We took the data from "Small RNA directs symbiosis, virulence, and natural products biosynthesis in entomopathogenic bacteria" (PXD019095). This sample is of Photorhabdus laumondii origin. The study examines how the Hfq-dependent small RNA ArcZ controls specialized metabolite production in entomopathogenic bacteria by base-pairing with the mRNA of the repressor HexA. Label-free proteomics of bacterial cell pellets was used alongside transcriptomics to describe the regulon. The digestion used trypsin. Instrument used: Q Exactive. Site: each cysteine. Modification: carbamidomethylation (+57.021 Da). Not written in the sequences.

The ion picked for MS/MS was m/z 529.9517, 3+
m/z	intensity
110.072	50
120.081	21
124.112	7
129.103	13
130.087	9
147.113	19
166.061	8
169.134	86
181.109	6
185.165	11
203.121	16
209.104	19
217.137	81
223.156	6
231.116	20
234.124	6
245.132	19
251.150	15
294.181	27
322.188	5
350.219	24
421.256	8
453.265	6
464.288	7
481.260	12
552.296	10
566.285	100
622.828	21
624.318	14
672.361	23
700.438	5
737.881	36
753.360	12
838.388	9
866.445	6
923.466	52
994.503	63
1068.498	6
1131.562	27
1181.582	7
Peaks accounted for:
* 147.113 = y_1
* 294.181 = y_2
* 464.288 = y_4
* 624.318 = y_5
* 753.360 = y_6
* 866.445 = y_7
* 923.466 = y_8
* 994.503 = y_9
* 1131.562 = y_10
* 566.285 = y_10++
* 622.828 = y_11++
* 672.361 = y_12++
* 737.881 = y_13++
* 245.132 = b_2
* 1181.582 = b_11
* 129.103 = y_1-H2O
* 130.087 = y_1-NH3
* 217.137 = a_2
* 181.109 = int HA-CO
* 203.121 = int MV-CO
* 209.104 = int HA
* 223.156 = int IH-CO
* 231.116 = int MV
* 251.150 = int IH
* 322.188 = int IHA
* 350.219 = int VIH
* 421.256 = int VIHA
* 481.260 = int MVIH
* 110.072 = Imm-H
* 120.081 = Imm-F
Assignment: IMVIHAGLECGLFK
Probability: 99%
Lower-ranked matches: -
Theoretical neutral mass: 1586.8313 Da | Mass error: +1.2 ppm | Matched intensity: 83% | Species: Photorhabdus laumondii | Neutral mass: 1586.833 Da | Cleavage: one end was not made by the enzyme | Order taken from the database: none